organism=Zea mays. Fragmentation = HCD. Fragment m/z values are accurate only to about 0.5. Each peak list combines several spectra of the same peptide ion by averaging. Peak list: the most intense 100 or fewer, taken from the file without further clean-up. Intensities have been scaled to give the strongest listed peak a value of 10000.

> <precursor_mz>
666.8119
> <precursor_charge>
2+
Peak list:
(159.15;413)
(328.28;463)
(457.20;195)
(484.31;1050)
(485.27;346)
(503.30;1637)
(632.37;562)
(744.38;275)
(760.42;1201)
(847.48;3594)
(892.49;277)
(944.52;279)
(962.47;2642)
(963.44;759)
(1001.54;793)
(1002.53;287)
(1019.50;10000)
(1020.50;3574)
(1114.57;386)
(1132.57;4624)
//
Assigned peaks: 484.31 = y(4)-H2O; 760.42 = y(6); 847.48 = y(7); 944.52 = y(8)-H2O; 962.47 = y(8); 963.44 = y(8) M+1; 1001.54 = y(9)-H2O; 1019.50 = y(9); 1020.50 = y(9) M+1; 1114.57 = y(10)-H2O; 1132.57 = y(10)
Possible sequences:
  SLLGDSEEPEEK | 0.90
PTMs: none; Formula: C55H89N13O25